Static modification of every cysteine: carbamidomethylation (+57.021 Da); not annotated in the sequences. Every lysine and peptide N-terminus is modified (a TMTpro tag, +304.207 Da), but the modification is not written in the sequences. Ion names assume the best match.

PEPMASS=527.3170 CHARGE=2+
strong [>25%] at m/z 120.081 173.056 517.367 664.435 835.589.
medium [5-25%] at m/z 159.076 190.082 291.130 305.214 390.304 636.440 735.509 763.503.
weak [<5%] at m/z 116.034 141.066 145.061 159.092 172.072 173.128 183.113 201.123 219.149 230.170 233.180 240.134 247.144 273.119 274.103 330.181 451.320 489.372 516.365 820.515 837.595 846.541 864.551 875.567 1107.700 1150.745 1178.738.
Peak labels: 190.08 y2, 291.13 y3, 517.37 b2, 664.44 b3, 763.50 b4, 864.55 b5, 116.03 y1-NH3, 172.07 y2-H2O, 173.06 y2-NH3, 273.12 y3-H2O, 274.10 y3-NH3, 846.54 b5-H2O, 390.30 a1, 489.37 a2, 636.44 a3, 735.51 a4, 141.07 int. TG-H2O, 159.08 int. TG, 173.13 int. VT-CO, 183.11 int. VT-H2O, 201.12 int. VT, 219.15 int. VF-CO, 247.14 int. VF, 120.08 immonium F, 305.21 cleaved tag
Matches:
* IVFVTGN (confidence 90%)
Modified residues: only the fixed ones
Elemental formula: C43[13C]7H81N9[15N]2O13
Calculated monoisotopic mass: 1052.6191 Da
Precursor error: +0.3 ppm
Precursor neutral mass: 1052.619 Da
Cleavage: one end was not made by the enzyme
Order not shown by the fragments: I1-V2, G6-N7

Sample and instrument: Species: Rattus norvegicus. Sample details: material: hippocampus; time: young adult (8 weeks old at start); tmt mix: ethanol gavage and water gavage rats; fraction: 14. The peptides come from proteins digested with trypsin. Run on Q Exactive HF.